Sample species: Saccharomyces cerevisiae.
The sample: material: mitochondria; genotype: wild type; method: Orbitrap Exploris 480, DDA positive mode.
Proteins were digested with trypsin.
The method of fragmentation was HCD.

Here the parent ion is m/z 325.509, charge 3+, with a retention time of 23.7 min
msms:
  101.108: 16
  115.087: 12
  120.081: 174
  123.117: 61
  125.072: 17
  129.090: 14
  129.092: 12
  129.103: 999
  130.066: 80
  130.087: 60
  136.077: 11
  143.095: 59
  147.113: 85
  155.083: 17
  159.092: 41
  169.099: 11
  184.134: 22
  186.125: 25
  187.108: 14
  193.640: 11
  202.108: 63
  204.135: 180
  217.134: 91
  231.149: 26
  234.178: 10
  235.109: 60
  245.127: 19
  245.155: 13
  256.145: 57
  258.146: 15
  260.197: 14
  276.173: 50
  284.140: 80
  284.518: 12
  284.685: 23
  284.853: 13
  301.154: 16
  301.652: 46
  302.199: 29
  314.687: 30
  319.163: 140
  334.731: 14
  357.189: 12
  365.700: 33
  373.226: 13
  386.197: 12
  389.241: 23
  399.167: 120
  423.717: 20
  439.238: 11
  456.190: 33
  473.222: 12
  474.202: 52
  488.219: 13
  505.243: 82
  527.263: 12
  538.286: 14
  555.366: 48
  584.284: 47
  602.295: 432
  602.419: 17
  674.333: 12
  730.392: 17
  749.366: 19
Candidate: PFKPWDGK
Reliability: 99%
Monoisotopic mass: 973.5022 Da; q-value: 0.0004; Organism: Saccharomyces cerevisiae
Assignments:
immonium K 101.108
immonium F 120.081
y1-H2O 129.103
y1-NH3 130.087
y1 147.113
immonium W 159.092
y2-H2O 186.125
y2-NH3 187.108
y2 204.135
a2 217.134
b2 245.127
int. PW-CO 256.145
int. FK 276.173
int. PW 284.140
y3-H2O 301.154
y5++ 301.652
y3 319.163
y6-NH3++ 357.189
y6++ 365.700
b3 373.226
b6++ 386.197
int. PWD 399.167
y7++ 439.238
int. PWDG 456.190
y4-NH3 488.219
y4 505.243
int. KPWD 527.263
y5-H2O 584.284
y5 602.295
y6 730.392